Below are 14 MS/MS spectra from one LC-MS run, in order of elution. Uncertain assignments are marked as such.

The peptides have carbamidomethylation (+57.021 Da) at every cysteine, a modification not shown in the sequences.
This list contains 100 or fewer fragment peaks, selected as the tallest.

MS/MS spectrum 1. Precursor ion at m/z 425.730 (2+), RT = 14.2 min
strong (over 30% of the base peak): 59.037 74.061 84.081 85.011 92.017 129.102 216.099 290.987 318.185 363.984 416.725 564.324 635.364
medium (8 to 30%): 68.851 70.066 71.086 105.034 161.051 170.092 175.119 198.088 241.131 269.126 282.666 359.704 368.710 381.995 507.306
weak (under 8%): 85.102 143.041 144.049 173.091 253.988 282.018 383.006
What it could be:
- GGTAGGKFR | 90%
Calculated mass: 849.4457 Da | Precursor neutral mass: 849.445 Da | Order taken from the database: G6-F8
Fragment ions: T immonium (74.061), K-NH3 immonium (84.081), y1+ (175.119), b3-H2O+ (198.088), b3+ (216.099), b4-H2O+ (269.126), y5++ (282.666), y6++ (318.185), y7-H2O++ (359.704), y7++ (368.710), p-H2O++ (416.725), y4+ (507.306), y5+ (564.324), y6+ (635.364)

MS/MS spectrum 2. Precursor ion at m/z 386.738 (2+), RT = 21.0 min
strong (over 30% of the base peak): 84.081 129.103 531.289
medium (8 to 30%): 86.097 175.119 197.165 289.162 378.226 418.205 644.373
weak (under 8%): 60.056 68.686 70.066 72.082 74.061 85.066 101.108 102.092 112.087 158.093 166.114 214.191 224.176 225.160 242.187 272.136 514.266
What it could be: unidentified
Precursor neutral mass: 771.461 Da

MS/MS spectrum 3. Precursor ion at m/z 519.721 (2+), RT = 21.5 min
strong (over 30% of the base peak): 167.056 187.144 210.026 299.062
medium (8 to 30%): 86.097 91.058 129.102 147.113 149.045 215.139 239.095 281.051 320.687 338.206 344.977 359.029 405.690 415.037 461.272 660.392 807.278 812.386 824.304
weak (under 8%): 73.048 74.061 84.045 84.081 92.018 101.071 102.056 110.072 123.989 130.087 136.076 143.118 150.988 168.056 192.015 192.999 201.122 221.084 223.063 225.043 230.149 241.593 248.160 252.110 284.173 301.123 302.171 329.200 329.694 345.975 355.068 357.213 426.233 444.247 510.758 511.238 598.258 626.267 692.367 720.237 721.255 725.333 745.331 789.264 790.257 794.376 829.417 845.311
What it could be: no reliable match
Precursor neutral mass: 1037.427 Da

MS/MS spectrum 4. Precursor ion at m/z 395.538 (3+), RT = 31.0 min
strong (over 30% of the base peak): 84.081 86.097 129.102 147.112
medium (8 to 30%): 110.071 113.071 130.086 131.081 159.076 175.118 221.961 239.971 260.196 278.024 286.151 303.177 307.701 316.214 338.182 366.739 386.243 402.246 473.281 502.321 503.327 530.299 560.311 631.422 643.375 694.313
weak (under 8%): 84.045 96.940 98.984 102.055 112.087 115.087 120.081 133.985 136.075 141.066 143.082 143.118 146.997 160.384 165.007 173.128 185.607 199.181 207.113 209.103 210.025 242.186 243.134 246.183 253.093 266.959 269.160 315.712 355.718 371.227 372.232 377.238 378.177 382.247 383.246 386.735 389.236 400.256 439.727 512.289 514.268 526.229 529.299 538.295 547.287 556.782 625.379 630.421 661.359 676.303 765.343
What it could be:
- TVHADTSAVQR | 95%
Calculated mass: 1183.5945 Da | Precursor neutral mass: 1183.592 Da | Order taken from the database: T1-H3, A4-D5
Fragment ions: Q-NH3 immonium (84.045), H immonium (110.071), R-NH3 immonium (112.087), a2+ (173.128), y1+ (175.118), y2-NH3+ (286.151), y2+ (303.177), b3+ (338.182), y3+ (402.246), y4+ (473.281), y5+ (560.311), y6+ (661.359), b7-H2O+ (694.313), b8-H2O+ (765.343)

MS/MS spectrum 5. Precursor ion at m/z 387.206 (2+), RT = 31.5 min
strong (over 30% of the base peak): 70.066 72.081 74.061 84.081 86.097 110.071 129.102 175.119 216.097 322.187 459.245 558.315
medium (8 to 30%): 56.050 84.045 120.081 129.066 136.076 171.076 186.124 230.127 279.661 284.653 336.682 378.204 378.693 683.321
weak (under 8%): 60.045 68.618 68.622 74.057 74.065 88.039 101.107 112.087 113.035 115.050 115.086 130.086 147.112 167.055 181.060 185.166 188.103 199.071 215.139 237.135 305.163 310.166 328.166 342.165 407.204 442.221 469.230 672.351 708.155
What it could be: no confident match
Precursor neutral mass: 772.397 Da

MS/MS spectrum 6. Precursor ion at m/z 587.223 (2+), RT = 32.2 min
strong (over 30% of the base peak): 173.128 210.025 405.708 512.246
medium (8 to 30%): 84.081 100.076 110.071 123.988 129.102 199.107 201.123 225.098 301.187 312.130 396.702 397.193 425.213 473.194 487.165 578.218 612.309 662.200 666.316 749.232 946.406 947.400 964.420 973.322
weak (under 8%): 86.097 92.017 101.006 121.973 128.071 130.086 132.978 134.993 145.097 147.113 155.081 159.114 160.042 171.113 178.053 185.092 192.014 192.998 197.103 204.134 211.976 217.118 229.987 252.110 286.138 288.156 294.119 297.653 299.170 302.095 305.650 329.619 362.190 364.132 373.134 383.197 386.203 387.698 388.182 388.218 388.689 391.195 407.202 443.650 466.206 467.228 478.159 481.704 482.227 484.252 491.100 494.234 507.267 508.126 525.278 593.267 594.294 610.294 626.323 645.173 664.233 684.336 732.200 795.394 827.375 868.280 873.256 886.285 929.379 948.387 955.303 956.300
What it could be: unassigned
Precursor neutral mass: 1172.431 Da

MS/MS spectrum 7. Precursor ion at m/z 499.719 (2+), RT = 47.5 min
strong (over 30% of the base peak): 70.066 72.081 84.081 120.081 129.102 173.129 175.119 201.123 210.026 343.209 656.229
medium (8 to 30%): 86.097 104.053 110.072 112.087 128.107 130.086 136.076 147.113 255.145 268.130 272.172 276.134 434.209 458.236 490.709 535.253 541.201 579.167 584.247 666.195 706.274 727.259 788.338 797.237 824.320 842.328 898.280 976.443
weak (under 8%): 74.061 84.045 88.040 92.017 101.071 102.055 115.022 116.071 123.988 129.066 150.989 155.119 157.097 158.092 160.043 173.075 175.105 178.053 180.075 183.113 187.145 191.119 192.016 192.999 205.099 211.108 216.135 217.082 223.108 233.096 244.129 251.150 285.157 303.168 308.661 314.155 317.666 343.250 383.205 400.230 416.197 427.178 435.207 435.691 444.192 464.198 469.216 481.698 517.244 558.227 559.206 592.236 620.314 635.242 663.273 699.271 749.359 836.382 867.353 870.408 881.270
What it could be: unknown
Precursor neutral mass: 997.423 Da

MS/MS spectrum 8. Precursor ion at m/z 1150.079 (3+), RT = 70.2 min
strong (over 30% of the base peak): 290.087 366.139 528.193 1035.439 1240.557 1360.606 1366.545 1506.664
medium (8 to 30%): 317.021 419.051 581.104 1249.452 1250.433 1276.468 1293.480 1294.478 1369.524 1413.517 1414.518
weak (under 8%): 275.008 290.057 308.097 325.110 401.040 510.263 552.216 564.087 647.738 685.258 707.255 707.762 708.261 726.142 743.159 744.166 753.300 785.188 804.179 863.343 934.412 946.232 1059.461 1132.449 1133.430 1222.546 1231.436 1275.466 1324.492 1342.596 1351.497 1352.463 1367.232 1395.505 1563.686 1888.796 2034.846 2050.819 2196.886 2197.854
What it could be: unidentified
Precursor neutral mass: 3447.215 Da

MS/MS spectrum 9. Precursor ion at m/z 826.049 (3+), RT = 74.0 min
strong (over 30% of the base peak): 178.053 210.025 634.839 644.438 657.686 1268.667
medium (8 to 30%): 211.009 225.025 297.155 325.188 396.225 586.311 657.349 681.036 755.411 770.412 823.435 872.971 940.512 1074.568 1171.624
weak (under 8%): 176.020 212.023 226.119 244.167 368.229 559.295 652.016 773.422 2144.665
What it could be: no peptide assigned
Precursor neutral mass: 2475.125 Da

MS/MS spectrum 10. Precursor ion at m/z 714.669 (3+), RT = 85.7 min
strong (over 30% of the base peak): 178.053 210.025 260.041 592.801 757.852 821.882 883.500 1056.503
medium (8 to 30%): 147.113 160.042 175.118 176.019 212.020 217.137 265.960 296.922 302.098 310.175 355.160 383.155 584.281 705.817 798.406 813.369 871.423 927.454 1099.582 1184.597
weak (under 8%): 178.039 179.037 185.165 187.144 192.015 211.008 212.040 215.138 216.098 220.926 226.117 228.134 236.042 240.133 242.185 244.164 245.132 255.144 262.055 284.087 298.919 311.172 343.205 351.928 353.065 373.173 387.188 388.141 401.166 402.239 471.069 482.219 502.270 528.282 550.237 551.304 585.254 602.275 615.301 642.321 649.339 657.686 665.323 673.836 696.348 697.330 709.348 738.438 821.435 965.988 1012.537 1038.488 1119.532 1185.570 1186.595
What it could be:
- EGDVVQGQYSLNDADGYRR | 90%
Calculated mass: 2140.9774 Da | Precursor neutral mass: 2140.985 Da | Order taken from the database: E1-D3, G7-Q8, Y9-D15, G16-R18
Fragment ions: y1+ (175.118), b3-H2O+ (284.087), b3+ (302.098), a4+ (373.173), b4-H2O+ (383.155), b4+ (401.166), b5-H2O+ (482.219), y4+ (551.304), y13++ (757.852), b8+ (813.369), y14++ (821.882), y15++ (871.423)
Another precursor seems to contribute: MLKEEGVNAFYK, charge 2, m/z 714.86; its peaks: y1+ (147.113), b2+ (245.132), y2+ (310.175), b4+ (502.270), y4+ (528.282), y5+ (642.321), y8+ (927.454), y9+ (1056.503), y10+ (1184.597)

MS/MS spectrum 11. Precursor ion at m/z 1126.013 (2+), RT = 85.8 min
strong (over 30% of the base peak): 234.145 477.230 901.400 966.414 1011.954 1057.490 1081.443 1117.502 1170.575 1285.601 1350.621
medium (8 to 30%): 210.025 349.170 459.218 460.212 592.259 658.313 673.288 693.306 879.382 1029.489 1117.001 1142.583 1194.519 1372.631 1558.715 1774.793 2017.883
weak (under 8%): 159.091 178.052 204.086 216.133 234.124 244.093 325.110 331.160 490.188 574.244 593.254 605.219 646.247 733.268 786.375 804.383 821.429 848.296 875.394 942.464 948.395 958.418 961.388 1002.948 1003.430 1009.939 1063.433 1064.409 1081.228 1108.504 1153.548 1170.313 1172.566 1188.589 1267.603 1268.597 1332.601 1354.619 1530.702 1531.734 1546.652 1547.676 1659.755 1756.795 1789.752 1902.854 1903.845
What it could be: no peptide assigned
Precursor neutral mass: 2250.011 Da

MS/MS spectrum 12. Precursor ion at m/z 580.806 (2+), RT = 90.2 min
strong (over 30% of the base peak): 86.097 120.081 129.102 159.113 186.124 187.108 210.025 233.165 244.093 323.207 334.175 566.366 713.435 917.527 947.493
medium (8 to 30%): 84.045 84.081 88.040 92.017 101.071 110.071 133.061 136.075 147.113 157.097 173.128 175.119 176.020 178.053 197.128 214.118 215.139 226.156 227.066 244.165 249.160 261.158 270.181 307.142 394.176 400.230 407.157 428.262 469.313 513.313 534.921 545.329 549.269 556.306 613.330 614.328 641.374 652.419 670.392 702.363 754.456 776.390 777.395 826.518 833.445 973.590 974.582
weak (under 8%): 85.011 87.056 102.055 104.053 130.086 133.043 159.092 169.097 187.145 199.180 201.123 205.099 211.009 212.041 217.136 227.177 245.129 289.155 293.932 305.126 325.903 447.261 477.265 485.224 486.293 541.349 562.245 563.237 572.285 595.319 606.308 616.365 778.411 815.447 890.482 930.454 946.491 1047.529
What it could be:
- DQYLQLPQR | 85%
Calculated mass: 1159.5986 Da | Precursor neutral mass: 1159.597 Da | Order taken from the database: D1-Q2, P7-Q8
Fragment ions: Q-NH3 immonium (84.045), L/I immonium (86.097), a1+ (88.040), Q immonium (101.071), Y immonium (136.075), y1+ (175.119), b2-NH3+ (227.066), b2+ (244.093), y3+ (400.230), b3+ (407.157), y4+ (513.313), y5+ (641.374), y6+ (754.456), y7+ (917.527)

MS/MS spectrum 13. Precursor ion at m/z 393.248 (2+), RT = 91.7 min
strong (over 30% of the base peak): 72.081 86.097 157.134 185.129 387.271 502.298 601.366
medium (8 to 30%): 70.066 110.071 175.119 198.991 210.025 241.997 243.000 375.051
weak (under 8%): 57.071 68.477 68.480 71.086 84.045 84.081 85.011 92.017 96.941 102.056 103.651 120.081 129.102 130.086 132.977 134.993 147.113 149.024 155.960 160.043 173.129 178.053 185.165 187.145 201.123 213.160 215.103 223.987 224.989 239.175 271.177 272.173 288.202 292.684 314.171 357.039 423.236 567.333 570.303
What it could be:
- ALVDVLR | 75%
Precursor neutral mass: 784.481 Da
Fragment ions: V immonium (72.081), L/I immonium (86.097), a2+ (157.134), y1+ (175.119), b2+ (185.129), internal LV-CO (185.165), internal LV (213.160), internal VD (215.103), y2-NH3+ (271.177), y2+ (288.202), internal VDV (314.171), y3+ (387.271), y4+ (502.298), y5+ (601.366)

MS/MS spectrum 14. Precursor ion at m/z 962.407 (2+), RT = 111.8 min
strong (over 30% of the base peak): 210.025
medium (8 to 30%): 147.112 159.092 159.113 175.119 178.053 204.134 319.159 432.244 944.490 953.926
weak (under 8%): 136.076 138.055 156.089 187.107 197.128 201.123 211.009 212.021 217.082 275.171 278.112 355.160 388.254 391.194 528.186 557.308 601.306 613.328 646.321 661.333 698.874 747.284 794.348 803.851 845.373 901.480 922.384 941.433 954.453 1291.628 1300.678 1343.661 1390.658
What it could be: no confident match
Precursor neutral mass: 1922.799 Da

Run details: organism=Drosophila melanogaster. Sample conditions: material: whole larvae lysate; extract: anti-Myc immunoprecipitation. Digestion: trypsin. Which instrument? Q Exactive.